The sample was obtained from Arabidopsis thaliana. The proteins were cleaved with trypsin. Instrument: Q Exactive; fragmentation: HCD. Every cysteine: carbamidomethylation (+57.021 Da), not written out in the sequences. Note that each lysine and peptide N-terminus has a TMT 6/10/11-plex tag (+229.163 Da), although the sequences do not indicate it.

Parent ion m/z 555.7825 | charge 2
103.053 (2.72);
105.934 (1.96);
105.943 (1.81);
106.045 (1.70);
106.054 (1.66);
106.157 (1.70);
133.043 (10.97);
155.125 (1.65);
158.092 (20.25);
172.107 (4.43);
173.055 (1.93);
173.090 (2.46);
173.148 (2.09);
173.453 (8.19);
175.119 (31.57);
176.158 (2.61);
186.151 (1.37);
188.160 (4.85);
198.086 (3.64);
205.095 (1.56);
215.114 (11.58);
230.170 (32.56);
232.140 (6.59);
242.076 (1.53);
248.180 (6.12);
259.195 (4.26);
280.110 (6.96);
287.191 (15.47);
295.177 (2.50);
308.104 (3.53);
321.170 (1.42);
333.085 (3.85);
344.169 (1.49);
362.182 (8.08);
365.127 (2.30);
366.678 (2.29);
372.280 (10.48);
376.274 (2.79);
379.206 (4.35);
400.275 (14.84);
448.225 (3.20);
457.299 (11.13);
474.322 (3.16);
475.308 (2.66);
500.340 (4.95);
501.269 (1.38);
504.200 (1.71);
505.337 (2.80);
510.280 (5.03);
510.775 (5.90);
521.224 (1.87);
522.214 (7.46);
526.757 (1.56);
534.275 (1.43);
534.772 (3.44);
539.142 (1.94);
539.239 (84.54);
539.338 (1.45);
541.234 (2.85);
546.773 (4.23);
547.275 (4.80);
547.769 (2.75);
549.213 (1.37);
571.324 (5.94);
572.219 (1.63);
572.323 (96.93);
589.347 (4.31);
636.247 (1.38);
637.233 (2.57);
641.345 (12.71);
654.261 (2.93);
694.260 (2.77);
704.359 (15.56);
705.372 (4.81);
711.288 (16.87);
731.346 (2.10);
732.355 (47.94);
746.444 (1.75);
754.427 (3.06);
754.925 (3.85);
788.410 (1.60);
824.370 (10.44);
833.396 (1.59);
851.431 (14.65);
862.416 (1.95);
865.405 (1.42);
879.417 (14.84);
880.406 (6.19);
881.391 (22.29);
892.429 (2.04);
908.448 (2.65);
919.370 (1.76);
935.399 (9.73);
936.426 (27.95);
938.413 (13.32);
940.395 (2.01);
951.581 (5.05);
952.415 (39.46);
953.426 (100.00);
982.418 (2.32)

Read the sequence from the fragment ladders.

A neutral mass of 1109.550 Da follows from the precursor at m/z 555.7825 with charge 2+.

The y ions, taken from the C-terminus, build up from water plus a proton (19.018):
y1 175.119: +156.101 = R
y2 232.140: +57.021 = G
y3 379.206: +147.066 = F
y4 539.239: +160.033 = C(+57.02)
y5 654.261: +115.022 = D
y6 711.288: +57.027 = G
y7 824.370: +113.082 = L/I
What is left from the last y ion to MH+: 286.19 = G with the terminal +229.16

b ions, from the N-terminus, starting at a proton (1.007):
b1 287.191: +286.184 = G with the terminal +229.16
b2 400.275: +113.084 = L/I
b3 457.299: +57.024 = G
b4 572.323: +115.024 = D
b5 732.355: +160.032 = C(+57.02)
b6 879.417: +147.062 = F
The whole peptide (MH+ - H2O) lies 213.13 above the last b ion, matching a gap (could be G + R, or N + V, in either order)

GIGDCFGR, calculated mass 1109.549 Da, is the peptide that was matched. Note that the steps do not separate L from I.

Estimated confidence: high
Fragment annotation:
| m/z | ion |
|---|---|
| 175.119 | y1 |
| 232.140 | y2 |
| 379.206 | y3 |
| 539.239 | y4 |
| 654.261 | y5 |
| 711.288 | y6 |
| 824.370 | y7 |
| 287.191 | b1 |
| 400.275 | b2 |
| 457.299 | b3 |
| 572.323 | b4 |
| 732.355 | b5 |
| 879.417 | b6 |
| 158.092 | y1-NH3 |
| 215.114 | y2-NH3 |
| 362.182 | y3-NH3 |
| 522.214 | y4-NH3 |
| 637.233 | y5-NH3 |
| 694.260 | y6-NH3 |
| 259.195 | a1 |
| 372.280 | a2 |
| 704.359 | a5 |
| 851.431 | a6 |
| 546.773 | parent-H2O++ |
| 173.055 | int. GD |
| 205.095 | int. FG |
| 280.110 | int. CF-CO |
| 308.104 | int. CF |
| 333.085 | int. GDC |
| 365.127 | int. CFG |
| 133.043 | Imm-C(cam) |
| 230.170 | intact tag |
| 547.275 | parent-H2O++ iso1 |